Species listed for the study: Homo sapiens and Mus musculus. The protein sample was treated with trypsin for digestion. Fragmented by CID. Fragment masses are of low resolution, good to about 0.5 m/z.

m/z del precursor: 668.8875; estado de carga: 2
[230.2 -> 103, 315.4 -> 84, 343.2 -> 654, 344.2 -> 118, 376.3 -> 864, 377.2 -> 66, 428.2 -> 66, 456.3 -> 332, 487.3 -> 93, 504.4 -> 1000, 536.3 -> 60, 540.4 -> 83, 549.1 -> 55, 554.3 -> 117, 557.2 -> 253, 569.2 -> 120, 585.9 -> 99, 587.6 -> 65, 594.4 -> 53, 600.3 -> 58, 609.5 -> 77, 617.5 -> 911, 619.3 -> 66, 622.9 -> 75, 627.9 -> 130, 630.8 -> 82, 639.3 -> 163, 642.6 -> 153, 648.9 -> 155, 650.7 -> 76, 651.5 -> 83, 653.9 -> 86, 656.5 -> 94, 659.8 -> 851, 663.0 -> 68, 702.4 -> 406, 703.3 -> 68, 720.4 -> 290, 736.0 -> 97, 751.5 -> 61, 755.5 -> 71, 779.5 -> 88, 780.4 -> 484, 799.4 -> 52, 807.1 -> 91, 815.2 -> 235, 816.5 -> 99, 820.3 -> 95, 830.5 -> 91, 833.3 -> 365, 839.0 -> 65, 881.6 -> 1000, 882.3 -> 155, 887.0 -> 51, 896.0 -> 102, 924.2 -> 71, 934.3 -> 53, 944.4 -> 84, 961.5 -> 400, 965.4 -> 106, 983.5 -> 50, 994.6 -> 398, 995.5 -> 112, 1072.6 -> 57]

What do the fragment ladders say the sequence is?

At charge 2+, a precursor m/z of 668.8875 gives a neutral mass of 1335.760 Da.

y ladder from the C-terminus, baseline water + proton = 19.018:
y1 376.3: +357.3 = K(+229.16)
y2 504.4: +128.1 = Q
y3 617.5: +113.1 = L/I
y4 780.4: +162.9 = Y
y5 881.6: +101.2 = T
y6 994.6: +113.0 = L/I
From the last y ion to the whole peptide (MH+): 342.2 = tentatively R + W, order unknown

For the b series, read from the N-terminus and start from a proton (1.007):
b2 230.2: +229.2 = tentatively D + N, or Q + T, order unknown
b3 343.2: +113.0 = L/I
b4 456.3: +113.1 = L/I
b5 557.2: +100.9 = T
b6 720.4: +163.2 = Y
b7 833.3: +112.9 = L/I
b8 961.5: +128.2 = Q
Interval from the last b ion to the full peptide (MH+ less H2O): 357.3 = K(+229.16)

These singly charged ions give only part of the sequence: [229.2 Da]LLTYLQK(+229.16). L = Leu or Ile.

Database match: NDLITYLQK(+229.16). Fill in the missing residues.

229.2 = ND (calculated 229.070)
Peptide mass: 1335.760 Da (calculated).

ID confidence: secure, 99%
Labelled peaks:
- b2, 230.2
- b3, 343.2
- y1, 376.3
- y1 isotope, 377.2
- a4, 428.2
- b4, 456.3
- y2-NH3, 487.3
- y2, 504.4
- y7^2, 554.3
- b5, 557.2
- y3-NH3, 600.3
- y3, 617.5
- parent-H2O^2, 659.8
- b6-H2O, 702.4
- b6, 720.4
- y4, 780.4
- b7-NH3, 816.5
- b7, 833.3
- y5, 881.6
- b8-NH3, 944.4
- b8, 961.5
- y6, 994.6
- y6 isotope, 995.5